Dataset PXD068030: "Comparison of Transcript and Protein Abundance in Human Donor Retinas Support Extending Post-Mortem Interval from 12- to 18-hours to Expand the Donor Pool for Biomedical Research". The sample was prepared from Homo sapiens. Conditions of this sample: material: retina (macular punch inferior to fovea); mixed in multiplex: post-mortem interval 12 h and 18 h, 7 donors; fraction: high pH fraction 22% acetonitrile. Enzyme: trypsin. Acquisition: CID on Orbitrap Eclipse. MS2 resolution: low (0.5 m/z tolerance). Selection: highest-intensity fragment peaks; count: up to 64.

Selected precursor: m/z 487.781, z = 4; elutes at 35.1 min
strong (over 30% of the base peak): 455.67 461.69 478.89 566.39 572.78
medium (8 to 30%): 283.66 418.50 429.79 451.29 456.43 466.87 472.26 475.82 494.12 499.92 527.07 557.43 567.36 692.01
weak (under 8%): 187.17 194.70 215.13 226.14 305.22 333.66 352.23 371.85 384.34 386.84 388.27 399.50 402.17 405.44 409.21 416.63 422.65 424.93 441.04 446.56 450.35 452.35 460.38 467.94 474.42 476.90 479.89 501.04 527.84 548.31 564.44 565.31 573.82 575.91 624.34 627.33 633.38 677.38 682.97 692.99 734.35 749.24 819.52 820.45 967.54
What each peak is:
b10+++ 461.69
y2 566.39
y3++ or b11+++ 499.92
y1 451.29
b9++ 475.82
b10++ 692.01
b8++ 418.50
b9-H2O++ 466.87
y4++ 557.43
y2++ 283.66
y2 isotope 567.36
b5 564.44
y1 isotope 452.35
b3 352.23
a2 187.17
b6 677.38
b7 734.35
b2 215.13
Best match: TLHPDLGTDK(tmtpro)DK(tmtpro) (almost certain, 99%)
Molecular formula: C73[13C]14H144N18[15N]4O27; Intensity explained: 40%; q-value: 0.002; Source protein: L-lactate dehydrogenase A chain (LDHA, P00338); Position in protein: 213-224; Organism: Homo sapiens; Residues whose order the peaks leave open: T1-L2, P4-D5